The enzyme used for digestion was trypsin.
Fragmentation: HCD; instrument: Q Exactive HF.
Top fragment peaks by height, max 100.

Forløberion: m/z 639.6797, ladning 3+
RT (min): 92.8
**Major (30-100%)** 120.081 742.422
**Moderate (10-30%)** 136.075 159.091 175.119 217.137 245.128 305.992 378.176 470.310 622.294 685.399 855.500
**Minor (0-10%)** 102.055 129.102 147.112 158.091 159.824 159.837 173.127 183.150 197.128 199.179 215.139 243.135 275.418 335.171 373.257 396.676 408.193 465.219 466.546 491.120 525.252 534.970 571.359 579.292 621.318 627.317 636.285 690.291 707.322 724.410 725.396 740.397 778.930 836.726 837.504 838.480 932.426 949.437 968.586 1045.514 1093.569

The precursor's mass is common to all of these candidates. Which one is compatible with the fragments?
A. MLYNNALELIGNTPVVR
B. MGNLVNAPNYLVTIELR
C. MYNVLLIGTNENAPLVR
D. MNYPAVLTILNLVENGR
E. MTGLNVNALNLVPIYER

Choose A, MLYNNALELIGNTPVVR. Matches among the b and y ions: 13 for A, 1 for B, 2 for C, 1 for D and 1 for E.

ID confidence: 99%
Interpreted peaks: 102.055 = immonium E | 136.075 = immonium Y | 158.091 = y1-NH3 | 175.119 = y1 | 197.128 = PV internal | 215.139 = LE-CO internal | 217.137 = a2 | 243.135 = LE internal | 245.128 = b2 | 373.257 = y3 | 408.193 = b3 | 470.310 = y4 | 571.359 = y5 | 636.285 = b5 | 685.399 = y6 | 690.291 = b6-NH3 | 707.322 = b6 | 724.410 = y7-H2O | 725.396 = y7-NH3 | 742.422 = y7 | 837.504 = y8-H2O | 838.480 = y8-NH3 | 855.500 = y8 | 932.426 = b8-NH3 | 949.437 = b8 | 968.586 = y9 | 1045.514 = b9-NH3